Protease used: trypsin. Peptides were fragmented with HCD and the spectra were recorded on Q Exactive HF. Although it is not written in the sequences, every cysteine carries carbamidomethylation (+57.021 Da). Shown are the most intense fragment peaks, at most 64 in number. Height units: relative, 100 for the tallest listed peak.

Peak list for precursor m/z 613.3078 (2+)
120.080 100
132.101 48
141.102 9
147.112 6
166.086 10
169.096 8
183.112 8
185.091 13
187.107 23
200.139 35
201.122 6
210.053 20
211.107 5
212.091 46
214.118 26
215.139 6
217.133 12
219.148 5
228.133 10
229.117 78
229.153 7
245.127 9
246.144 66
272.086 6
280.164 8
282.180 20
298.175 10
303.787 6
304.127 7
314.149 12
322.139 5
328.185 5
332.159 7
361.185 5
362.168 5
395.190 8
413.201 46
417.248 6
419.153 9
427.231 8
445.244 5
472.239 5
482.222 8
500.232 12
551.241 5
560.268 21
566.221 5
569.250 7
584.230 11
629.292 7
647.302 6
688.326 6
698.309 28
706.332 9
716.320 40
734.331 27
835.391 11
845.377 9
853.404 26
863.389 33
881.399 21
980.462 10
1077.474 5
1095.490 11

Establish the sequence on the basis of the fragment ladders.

The precursor sits at m/z 613.3078 with charge 2+, so the neutral mass is 1224.601 Da.

Series: b; read from: N-terminus; start: a proton (1.007):
b2 245.127: +244.120 = a gap that fits F + P, or L/I + M (order open)
b3 332.159: +87.032 = S
b4 445.244: +113.085 = L/I
b5 560.268: +115.024 = D
b6 647.302: +87.034 = S
b7 734.331: +87.029 = S
b8 881.399: +147.068 = F
b9 980.462: +99.063 = V
How far from the last b ion to MH+ minus water? 227.14 = a gap that fits A + R, or L/I + N, or Q + V (order open)

These singly charged ions give only part of the sequence: <gap 244.120>SLDSSFV<gap 227.14>. I and L are not distinguished.

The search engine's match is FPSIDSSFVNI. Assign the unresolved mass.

FP accounts for the 244.120 gap (calc. 244.121).
NI accounts for the 227.14 gap (calc. 227.127).
Peptide mass: 1224.603 Da (calculated).

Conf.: 98%
Matched peaks: 120.08 [immonium F]; 229.12 [y2-NH3]; 246.14 [y2]; 132.10 [y1]; 413.20 [int. PSID]; 716.32 [b7-H2O]; 863.39 [b8-H2O]; 734.33 [b7]; 214.12 [int. VN]; 853.40 [a8]; 881.40 [b8]; 560.27 [b5]; 185.09 [int. PS]; 314.15 [b3-H2O]; 217.13 [a2]; 500.23 [int. PSIDS]; 298.18 [int. PSI]; 228.13 [y2-H2O]; 980.46 [b9]; 706.33 [a7]; 245.13 [b2]; 427.23 [b4-H2O]; 280.16 [int. PSI-H2O]; 183.11 [int. SI-H2O]; 332.16 [b3]; 304.13 [int. SSF-H2O]; 629.29 [b6-H2O]; 201.12 [int. SI]; 417.25 [a4]; 647.30 [b6]; 361.19 [int. FVN]; 1077.47 [b10-NH3]; 328.19 [y3-NH3]; 322.14 [int. SSF]; 445.24 [b4]